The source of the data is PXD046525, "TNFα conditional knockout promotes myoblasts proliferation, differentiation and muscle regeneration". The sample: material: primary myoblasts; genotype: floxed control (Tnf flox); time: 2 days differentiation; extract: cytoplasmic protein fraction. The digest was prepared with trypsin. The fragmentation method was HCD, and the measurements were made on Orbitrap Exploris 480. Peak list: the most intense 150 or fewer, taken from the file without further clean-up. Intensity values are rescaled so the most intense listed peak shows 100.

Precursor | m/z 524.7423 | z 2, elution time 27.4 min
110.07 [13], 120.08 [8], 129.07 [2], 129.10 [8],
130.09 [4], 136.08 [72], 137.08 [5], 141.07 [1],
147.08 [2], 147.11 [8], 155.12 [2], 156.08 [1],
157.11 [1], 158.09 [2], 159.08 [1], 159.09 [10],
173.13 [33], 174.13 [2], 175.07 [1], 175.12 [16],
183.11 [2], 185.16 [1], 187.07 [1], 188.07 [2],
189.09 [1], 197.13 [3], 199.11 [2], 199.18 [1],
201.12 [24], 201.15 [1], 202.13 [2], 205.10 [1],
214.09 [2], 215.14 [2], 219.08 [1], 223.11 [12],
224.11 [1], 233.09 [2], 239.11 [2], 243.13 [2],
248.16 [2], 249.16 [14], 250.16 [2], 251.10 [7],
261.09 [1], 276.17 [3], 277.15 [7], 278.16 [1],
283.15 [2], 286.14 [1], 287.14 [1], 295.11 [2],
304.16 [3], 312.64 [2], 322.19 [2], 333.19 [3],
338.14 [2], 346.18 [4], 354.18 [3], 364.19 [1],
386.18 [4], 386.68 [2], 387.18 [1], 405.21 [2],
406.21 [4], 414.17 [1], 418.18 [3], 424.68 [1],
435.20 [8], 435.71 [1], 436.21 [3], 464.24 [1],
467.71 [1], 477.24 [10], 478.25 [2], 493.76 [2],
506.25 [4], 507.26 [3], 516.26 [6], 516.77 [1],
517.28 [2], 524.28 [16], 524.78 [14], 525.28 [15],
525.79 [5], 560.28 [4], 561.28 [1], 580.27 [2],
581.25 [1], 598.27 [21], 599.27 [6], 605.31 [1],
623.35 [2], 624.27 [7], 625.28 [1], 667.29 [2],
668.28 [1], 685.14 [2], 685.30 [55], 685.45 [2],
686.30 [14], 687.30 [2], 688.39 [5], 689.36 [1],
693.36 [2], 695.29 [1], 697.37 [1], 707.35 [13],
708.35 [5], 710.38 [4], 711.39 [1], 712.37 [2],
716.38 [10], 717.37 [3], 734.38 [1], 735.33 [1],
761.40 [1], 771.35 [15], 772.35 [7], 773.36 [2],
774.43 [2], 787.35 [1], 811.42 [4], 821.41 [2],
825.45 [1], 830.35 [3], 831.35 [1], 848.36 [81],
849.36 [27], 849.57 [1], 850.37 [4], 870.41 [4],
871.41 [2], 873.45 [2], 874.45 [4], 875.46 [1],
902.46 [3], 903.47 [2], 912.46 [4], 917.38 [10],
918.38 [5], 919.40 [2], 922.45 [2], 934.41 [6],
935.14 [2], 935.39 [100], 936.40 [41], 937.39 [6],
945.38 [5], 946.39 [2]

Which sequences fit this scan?
- ISYSYMER: 0.99

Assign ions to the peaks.
y1+: 175.12
y2+: 304.16
y3+: 435.20
y4+: 598.27
y5+: 685.30
y6+: 848.36
y6++: 424.68
y7+: 935.39
b2+: 201.12
b3+: 364.19
y1-H2O+: 157.11
y1-NH3+: 158.09
y2-NH3+: 287.14
y3-NH3+: 418.18
y4-NH3+: 581.25
y5-H2O+: 667.29
y6-H2O+: 830.35
y7-H2O+: 917.38
b2-H2O+: 183.11
b3-H2O+: 346.18
a2+: 173.13
internal-SY-CO: 223.11
internal-ME-CO: 233.09
internal-SY: 251.10
internal-ME: 261.09
internal-YM: 295.11
internal-SYS: 338.14
internal-YSY: 414.17
Imm-Y: 136.08
Imm-Y isotope: 137.08
a2+ isotope: 174.13
b2+ isotope: 202.13
internal-SY-CO isotope: 224.11
y3+ isotope: 436.21
y4+ isotope: 599.27
y5+ isotope: 686.30
y5+ 2nd isotope: 687.30
y6-H2O+ isotope: 831.35
y6+ isotope: 849.36
y6+ 2nd isotope: 850.37
y7-H2O+ isotope: 918.38
y7+ isotope: 936.40
y7+ 2nd isotope: 937.39

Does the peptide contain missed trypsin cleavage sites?
It has none.

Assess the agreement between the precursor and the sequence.
The theoretical m/z is 524.7420, which gives an error of +0.5 ppm.

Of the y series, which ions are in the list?
y1, y2, y3, y4, y5, y6 and y7.